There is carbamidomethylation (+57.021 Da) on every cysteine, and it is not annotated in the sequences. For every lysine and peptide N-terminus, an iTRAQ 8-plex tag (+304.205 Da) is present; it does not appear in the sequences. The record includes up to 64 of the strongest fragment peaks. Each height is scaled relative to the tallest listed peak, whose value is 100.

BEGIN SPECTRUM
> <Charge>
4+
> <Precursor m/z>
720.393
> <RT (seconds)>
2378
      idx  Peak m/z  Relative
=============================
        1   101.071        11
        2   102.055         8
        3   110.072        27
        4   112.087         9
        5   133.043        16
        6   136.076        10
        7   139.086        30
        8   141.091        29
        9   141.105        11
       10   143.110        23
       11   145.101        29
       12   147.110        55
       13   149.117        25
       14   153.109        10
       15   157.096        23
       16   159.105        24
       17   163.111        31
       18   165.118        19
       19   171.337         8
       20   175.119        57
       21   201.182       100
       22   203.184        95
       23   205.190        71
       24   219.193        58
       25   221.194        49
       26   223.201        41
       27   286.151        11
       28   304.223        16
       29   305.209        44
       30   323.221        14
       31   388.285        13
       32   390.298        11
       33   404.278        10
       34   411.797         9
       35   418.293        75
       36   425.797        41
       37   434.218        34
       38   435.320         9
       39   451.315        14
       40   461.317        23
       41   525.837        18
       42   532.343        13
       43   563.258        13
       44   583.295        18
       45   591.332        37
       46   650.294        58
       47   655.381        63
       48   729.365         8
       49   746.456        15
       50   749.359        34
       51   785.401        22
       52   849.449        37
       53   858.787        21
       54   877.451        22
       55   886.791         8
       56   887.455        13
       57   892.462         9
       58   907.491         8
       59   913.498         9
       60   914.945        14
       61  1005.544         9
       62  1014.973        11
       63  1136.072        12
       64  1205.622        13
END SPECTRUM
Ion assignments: {"y1 +R": 175.119, "y3 +MQ": 434.218, "y4 +E": 563.258, "y5 +S": 650.294, "y6 +V": 749.359, "y7++ +K": 591.332, "y10++ +LCD": 785.401, "y13++ +GSD": 914.945, "y15++ +AE": 1014.973, "b1 +L": 418.293, "b2++ +K": 425.797, "b3++ +A": 461.317, "b4++ +E": 525.837, "b7++ +GSD": 655.381, "b10++ +LCD": 849.449, "y2-NH3": 286.151, "a1": 390.298, "immonium Q": 101.071, "immonium E": 102.055, "immonium R-NH3": 112.087, "immonium C(cam)": 133.043, "tag ion": 305.209}
Likeliest peptide: LKAEGSDLCDKVSEMQR (secure)
Mods: only the fixed ones
Elemental formula: C100[13C]21H208N33[15N]3O39S2
Calculated monoisotopic mass: 2877.5456 Da
Explained intensity: 39%
Cleavages seen: 11 of 16
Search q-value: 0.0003
From protein: Dolichyl-diphosphooligosaccharide--protein glycosyltransferase subunit 1 (RPN1, A0A452DUP3)
Protein positions: 530-546
Taxon: Capra hircus
Order not fixed by the main ion series: G5-D7, L8-D10, M15-Q16

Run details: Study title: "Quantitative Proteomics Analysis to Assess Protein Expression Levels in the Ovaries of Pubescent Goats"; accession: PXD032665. The sample under study is from Capra hircus. Conditions of this sample: strain: Anhui white goat; material: ovary; itraq mix: prepubertal and pubertal ovaries. Digestion protease: trypsin. Spectrometer: Q Exactive HF.